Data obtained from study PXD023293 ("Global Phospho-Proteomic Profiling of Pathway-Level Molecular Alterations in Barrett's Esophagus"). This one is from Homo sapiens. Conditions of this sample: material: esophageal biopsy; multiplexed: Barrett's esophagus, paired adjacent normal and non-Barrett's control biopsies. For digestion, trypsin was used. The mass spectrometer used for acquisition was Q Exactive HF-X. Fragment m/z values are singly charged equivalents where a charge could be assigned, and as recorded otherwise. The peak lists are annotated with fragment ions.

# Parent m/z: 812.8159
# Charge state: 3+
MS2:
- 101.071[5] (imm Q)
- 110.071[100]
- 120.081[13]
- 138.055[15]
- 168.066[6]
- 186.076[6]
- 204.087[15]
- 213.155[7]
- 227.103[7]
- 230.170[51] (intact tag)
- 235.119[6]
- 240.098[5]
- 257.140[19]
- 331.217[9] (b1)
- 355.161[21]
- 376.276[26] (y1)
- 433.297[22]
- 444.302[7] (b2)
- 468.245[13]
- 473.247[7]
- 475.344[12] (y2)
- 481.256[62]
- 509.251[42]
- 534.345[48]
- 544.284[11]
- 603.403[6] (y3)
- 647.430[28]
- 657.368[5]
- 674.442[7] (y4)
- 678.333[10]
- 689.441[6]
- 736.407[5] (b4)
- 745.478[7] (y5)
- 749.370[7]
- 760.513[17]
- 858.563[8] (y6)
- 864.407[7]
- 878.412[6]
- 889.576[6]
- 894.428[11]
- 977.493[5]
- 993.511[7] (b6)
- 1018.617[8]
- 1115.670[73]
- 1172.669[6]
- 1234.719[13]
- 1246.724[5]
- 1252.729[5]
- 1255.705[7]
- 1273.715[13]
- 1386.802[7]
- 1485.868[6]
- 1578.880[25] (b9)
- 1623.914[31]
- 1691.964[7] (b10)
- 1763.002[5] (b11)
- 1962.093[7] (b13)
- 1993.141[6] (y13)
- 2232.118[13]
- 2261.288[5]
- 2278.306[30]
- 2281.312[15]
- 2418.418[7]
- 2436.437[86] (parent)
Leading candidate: (+229.16)-TIYEQELK(+229.16)DLAAQVK(+229.16)
ID confidence: 0.90
Other possibilities: none
PTMs: a TMT 6/10/11-plex tag on the N-terminus, a TMT 6/10/11-plex tag on K8 and a TMT 6/10/11-plex tag on K15; Calculated monoisotopic mass: 2435.4244 Da; Intensity explained: 27%; Bond coverage: 10 of 14; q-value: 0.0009; Protein match: Keratin, type II cytoskeletal 80 (KRT80, Q6KB66); Observed mass: 2435.426 Da; Order taken from the database: Y3-E4, Q5-E6, L7-D9